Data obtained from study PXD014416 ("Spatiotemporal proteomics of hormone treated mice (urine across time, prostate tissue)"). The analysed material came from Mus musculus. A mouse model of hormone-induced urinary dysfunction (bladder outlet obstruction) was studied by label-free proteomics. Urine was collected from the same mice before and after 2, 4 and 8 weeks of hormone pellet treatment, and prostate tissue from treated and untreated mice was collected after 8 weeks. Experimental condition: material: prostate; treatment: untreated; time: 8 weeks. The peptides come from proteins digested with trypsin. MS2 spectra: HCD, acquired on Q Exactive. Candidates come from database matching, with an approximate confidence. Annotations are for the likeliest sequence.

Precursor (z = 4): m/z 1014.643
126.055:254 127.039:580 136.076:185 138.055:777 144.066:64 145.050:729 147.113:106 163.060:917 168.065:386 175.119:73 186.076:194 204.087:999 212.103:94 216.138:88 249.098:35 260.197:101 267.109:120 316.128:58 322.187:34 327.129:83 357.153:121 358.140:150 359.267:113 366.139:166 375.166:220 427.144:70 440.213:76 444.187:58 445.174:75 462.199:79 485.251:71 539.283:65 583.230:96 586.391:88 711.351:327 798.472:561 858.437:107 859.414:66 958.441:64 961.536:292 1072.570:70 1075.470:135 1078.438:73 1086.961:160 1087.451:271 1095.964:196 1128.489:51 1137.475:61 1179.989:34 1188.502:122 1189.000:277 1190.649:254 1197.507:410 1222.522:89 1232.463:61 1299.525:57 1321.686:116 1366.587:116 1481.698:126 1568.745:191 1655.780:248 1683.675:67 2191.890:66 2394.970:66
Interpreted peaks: 204.087 -> ox HexNAc | 138.055 -> ox HexNAc fragment | 1197.507 -> Y1(2+) | 168.065 -> ox HexNAc-2H2O | 711.351 -> y5 | 1095.964 -> Y0(2+) | 186.076 -> ox HexNAc-H2O | 136.076 -> immonium Y | 366.139 -> ox HexHexNAc | 1075.470 -> y8 | 267.109 -> b2 | 1366.587 -> y11 | 583.230 -> b5 | 1222.522 -> y9 | 175.119 -> y1 | 485.251 -> y3 | 427.144 -> b3 | 144.066 -> ox HexNAc fragment | 249.098 -> b2-H2O | 322.187 -> y2
Possible sequences:
1. EHC[Carbamidomethyl]GVQN[Glycan:HexNAc2Hex9]GSFGC[Carbamidomethyl]FPEYFR (good)
Formula: C166H247N29O84S2; Monoisotopic mass: 4054.5389 Da; Matched intensity: 38%; Cleavages seen: 10 of 17; Organism: Mus musculus; Residues whose order the peaks leave open: E1-H2, G4-V5, Q6-N7, G8-S9, G11-F13, P14-E15